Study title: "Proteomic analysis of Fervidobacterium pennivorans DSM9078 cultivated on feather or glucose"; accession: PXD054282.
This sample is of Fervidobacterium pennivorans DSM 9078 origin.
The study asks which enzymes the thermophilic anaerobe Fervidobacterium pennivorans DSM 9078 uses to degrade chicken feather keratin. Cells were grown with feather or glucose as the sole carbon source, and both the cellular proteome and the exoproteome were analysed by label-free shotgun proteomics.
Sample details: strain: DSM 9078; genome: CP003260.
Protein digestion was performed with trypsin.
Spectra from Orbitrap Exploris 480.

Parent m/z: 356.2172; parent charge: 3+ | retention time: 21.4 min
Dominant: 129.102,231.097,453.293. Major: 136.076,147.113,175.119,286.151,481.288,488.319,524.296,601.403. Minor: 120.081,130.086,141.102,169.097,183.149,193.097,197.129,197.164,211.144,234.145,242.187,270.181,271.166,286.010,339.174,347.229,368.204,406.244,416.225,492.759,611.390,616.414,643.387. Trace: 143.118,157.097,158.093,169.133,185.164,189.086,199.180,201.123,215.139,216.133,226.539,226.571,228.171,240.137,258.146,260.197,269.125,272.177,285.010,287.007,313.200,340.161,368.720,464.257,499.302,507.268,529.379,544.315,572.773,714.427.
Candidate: GVRPNPVLSK (0.99)
PTMs: none
Monoisotopic mass: 1065.6295 Da
Cleavages seen: 6 of 9
Taxon: Fervidobacterium pennivorans
Observed mass: 1065.630 Da
Residues the ladder does not order: G1-V2, P4-N5, P6-V7
Explained peaks: 129.102: a2, 130.086: y1-NH3, 147.113: y1, 157.097: b2, 215.139: y4-NH3 2+, 216.133: y2-H2O, 234.145: y2, 272.177: y5 2+, 313.200: b3, 347.229: y3, 368.204: RPN internal, 368.720: y7-H2O 2+, 507.268: b5-NH3, 524.296: b5